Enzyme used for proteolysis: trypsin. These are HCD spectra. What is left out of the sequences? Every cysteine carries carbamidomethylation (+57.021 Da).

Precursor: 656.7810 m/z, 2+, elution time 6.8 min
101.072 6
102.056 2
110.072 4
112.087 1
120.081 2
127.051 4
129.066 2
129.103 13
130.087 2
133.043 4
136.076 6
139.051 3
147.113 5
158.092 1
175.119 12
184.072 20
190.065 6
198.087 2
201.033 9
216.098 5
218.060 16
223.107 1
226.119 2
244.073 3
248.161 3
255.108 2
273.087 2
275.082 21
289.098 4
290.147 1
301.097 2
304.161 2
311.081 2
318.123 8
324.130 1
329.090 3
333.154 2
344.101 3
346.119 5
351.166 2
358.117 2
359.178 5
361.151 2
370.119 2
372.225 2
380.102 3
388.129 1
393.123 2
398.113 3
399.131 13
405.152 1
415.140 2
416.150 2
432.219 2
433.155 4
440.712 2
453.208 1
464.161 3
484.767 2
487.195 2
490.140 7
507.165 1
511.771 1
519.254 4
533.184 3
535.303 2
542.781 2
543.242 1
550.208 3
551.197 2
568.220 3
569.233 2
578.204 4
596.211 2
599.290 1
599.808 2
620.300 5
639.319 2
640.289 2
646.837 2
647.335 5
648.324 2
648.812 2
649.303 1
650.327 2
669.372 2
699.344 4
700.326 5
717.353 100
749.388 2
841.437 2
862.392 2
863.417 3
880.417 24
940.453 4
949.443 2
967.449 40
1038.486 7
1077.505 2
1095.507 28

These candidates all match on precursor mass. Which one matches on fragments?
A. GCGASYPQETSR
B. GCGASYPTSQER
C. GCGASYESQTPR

Candidate B. Count the b and y ions that match: 14 for A, 17 for B and 13 for C.

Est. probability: 0.99
Annotated peaks:
* 175.12 = y1
* 304.16 = y2
* 432.22 = y3
* 519.25 = y4
* 620.30 = y5
* 717.35 = y6
* 359.18 = y6++
* 880.42 = y7
* 440.71 = y7++
* 967.45 = y8
* 1038.49 = y9
* 1095.51 = y10
* 218.06 = b2
* 275.08 = b3
* 346.12 = b4
* 433.16 = b5
* 596.21 = b6
* 158.09 = y1-NH3
* 699.34 = y6-H2O
* 700.33 = y6-NH3
* 949.44 = y8-H2O
* 1077.51 = y10-H2O
* 415.14 = b5-H2O
* 578.20 = b6-H2O
* 190.07 = a2
* 318.12 = a4
* 405.15 = a5
* 568.22 = a6
* 129.07 = int GA
* 198.09 = int SQ-H2O
* 216.10 = int SQ
* 289.10 = int CGA
* 543.24 = int PTSQE
* 101.07 = immonium Q
* 102.06 = immonium E
* 112.09 = immonium R-NH3
* 133.04 = immonium C(cam)
* 136.08 = immonium Y